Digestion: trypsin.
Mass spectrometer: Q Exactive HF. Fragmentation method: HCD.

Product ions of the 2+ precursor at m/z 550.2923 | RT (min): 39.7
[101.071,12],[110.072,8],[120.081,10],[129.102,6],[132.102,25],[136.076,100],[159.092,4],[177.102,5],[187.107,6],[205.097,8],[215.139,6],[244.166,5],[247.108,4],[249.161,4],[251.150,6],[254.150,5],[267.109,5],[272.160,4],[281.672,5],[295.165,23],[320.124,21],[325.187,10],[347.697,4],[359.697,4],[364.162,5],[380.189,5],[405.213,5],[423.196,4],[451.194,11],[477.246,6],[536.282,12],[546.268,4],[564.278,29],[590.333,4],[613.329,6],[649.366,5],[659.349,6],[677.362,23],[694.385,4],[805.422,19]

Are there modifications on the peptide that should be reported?
None to report.

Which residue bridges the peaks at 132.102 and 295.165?
Here the gap is 163.063, a match for tyrosine (Y) with its residue mass of 163.063.

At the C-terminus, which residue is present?
Leucine or isoleucine (L/I)

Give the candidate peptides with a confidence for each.
SPEHLIQYL (0.99)

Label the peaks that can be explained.
101.071  immonium Q
110.072  immonium H
132.102  y1
136.076  immonium Y
251.150  int HL
267.109  int EH
295.165  y2
364.162  int PEH
405.213  y3-H2O
423.196  a4
451.194  b4
477.246  int PEHL
536.282  a5
546.268  b5-H2O
564.278  b5
590.333  int PEHLI
649.366  a6
659.349  b6-H2O
677.362  b6
805.422  b7

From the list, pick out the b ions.
b4, b5, b6 and b7.

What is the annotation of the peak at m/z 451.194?
The ion at m/z 451.194 is b4, corresponding to the first 4 residues (SPEH), charge 1+.

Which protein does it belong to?
Eukaryotic translation initiation factor 2 subunit beta (SUI3, P09064), residues 187 to 195.